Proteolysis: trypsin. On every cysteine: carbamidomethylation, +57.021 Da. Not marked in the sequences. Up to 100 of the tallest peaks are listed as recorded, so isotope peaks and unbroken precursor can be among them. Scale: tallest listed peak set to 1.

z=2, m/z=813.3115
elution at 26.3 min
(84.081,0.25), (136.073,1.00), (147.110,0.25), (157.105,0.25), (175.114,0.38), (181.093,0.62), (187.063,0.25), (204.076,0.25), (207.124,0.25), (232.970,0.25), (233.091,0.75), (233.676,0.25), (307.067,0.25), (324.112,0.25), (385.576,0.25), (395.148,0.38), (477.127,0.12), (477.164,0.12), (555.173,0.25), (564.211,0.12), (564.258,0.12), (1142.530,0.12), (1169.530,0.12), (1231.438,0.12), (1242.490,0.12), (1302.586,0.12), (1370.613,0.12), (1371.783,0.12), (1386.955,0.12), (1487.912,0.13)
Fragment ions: 136.07 -> immonium Y | 395.15 -> b3+ | 84.08 -> immonium K-NH3 | 147.11 -> y1+ | 324.11 -> b2+ | 555.17 -> int(CAYC) | 1231.44 -> y10+
Call: YCAYCCDSDGNLK [90%]
Mods: only the fixed ones; Calculated monoisotopic mass: 1624.5956 Da; Share of listed intensity explained: 32%; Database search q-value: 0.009; Order taken from the database: Y1-C2, Y4-L12